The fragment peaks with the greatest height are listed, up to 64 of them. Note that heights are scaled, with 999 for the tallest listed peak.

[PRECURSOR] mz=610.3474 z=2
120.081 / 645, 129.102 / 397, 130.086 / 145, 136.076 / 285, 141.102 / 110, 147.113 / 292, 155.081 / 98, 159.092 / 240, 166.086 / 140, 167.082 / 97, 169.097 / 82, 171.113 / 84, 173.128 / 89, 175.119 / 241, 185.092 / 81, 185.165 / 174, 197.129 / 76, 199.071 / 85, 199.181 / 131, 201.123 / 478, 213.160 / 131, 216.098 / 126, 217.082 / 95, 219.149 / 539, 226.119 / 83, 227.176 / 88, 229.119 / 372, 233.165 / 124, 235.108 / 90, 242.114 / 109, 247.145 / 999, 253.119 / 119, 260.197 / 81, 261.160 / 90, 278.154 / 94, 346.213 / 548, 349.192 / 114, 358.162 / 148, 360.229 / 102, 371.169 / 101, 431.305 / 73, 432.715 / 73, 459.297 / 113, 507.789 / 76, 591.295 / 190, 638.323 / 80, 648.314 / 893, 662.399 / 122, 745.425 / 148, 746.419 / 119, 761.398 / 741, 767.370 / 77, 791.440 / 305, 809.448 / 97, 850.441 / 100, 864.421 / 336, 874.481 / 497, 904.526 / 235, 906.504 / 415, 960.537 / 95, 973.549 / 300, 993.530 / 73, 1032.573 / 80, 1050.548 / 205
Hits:
- VFVIIGGGGAAMK (0.99)
Explained intensity: 54%
Bonds covered: 8 of 12
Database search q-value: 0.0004
Matched peaks: Imm-F = 120.081 | y(1)-H2O = 129.102 | y(1)-NH3 = 130.086 | y(1) = 147.113 | int IG = 171.113 | int VI-CO = 185.165 | int II-CO = 199.181 | int VI = 213.160 | a(2) = 219.149 | int II = 227.176 | b(2) = 247.145 | y(2) = 278.154 | b(3) = 346.213 | y(3) = 349.192 | int FVI = 360.229 | a(4) = 431.305 | b(4) = 459.297 | y(7) = 591.295 | y(8) = 648.314 | y(9) = 761.398 | y(10) = 874.481 | y(11) = 973.549

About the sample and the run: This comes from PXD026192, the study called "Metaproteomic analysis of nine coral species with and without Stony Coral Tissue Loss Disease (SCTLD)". Sample details: organism: Dichocoenia stokesii; material: coral nubbin (tissue with skeleton). Digestion of the proteins employed trypsin. MS used: Orbitrap Fusion Lumos.